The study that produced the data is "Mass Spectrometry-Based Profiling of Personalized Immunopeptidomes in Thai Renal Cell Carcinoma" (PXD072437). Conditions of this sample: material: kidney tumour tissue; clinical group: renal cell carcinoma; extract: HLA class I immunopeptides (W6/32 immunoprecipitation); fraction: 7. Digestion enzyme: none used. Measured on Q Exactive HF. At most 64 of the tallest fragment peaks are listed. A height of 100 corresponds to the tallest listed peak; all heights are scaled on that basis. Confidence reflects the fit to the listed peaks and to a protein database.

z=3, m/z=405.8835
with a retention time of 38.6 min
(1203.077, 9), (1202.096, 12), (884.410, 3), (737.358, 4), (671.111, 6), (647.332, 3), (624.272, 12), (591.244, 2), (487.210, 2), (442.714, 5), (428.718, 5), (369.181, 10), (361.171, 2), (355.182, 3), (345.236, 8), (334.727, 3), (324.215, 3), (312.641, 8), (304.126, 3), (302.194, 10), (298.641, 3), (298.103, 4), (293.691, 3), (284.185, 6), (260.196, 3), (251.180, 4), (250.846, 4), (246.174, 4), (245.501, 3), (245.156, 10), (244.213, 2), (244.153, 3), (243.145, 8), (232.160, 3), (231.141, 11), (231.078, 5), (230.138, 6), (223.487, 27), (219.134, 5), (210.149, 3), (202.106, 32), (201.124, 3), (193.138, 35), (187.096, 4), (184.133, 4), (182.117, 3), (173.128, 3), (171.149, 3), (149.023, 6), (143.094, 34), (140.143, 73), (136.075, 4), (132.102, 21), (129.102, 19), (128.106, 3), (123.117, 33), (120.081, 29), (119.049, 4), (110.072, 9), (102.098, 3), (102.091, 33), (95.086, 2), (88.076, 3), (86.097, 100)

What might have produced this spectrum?
KENDHLFLSL
Assignment confidence: 99%
Close rivals: nothing close

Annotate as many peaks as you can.
y1 132.102, y2 219.134, b4 487.210, b5 624.272, b5^2 312.641, b6 737.358, b6^2 369.181, b7 884.410, b7^2 442.714, y2-18 201.124, b5-17^2 304.126, imm L/I 86.097, imm H 110.072, imm F 120.081

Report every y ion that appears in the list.
y1 and y2.

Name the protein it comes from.
Calcium-binding and coiled-coil domain-containing protein 2 (CALCOCO2, Q13137), residues 263 to 272.

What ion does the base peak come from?
Ion: imm L/I. m/z: 86.097. Corresponds to the immonium ion of leucine or isoleucine.